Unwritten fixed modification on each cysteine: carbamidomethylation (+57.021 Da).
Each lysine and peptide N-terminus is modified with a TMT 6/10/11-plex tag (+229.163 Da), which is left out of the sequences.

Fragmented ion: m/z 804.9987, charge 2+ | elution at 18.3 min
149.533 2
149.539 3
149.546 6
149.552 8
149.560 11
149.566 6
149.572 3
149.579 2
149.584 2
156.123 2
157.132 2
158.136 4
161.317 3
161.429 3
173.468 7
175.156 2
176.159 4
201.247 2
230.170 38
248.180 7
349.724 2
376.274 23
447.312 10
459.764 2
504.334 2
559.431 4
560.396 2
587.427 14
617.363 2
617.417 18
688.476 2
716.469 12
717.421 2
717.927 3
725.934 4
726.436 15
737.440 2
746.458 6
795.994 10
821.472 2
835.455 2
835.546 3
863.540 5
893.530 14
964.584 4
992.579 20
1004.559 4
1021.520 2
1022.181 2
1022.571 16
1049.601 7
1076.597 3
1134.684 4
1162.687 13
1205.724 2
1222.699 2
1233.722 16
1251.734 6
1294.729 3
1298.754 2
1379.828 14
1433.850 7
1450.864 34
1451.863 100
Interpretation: KEFEGLAK
Posterior probability: 99%
Mods: only the fixed ones
Elemental formula: C66[13C]12H128N13[15N]3O19
Precursor error: -1.7 ppm
Cleavages seen: 7 of 7
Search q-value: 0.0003
Species: Chaetomium thermophilum
Observed mass: 1607.983 Da
Order not shown by the fragments: none
Peak annotations: y1 +K at 376.274, y2 +A at 447.312, y3 +L at 560.396, y4 +G at 617.417, y5 +E at 746.458, y6 +F at 893.530, y7 +E at 1022.571, b1 +K at 587.427, b2 +E at 716.469, b3 +F at 863.540, b4 +E at 992.579, b5 +G at 1049.601, b6 +L at 1162.687, b7 +A at 1233.722, b7^2 at 617.363, y7-H2O at 1004.559, a1 at 559.431, a2 at 688.476, a3 at 835.546, a4 at 964.584, a6 at 1134.684, a7 at 1205.724, precursor-H2O^2 at 795.994, intact tag at 230.170

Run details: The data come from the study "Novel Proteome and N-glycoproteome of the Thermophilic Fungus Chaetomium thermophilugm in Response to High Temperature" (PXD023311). Source species: Thermochaetoides thermophila. Sample conditions: strain: CGMCC 3.17990; material: mycelium; medium: CCM medium; time: 3 days growth; temperature: 30, 50 and 55 °C mixed in one TMT set; fraction: 7. Digest: trypsin. Fragmentation by HCD; spectra measured on Q Exactive Plus.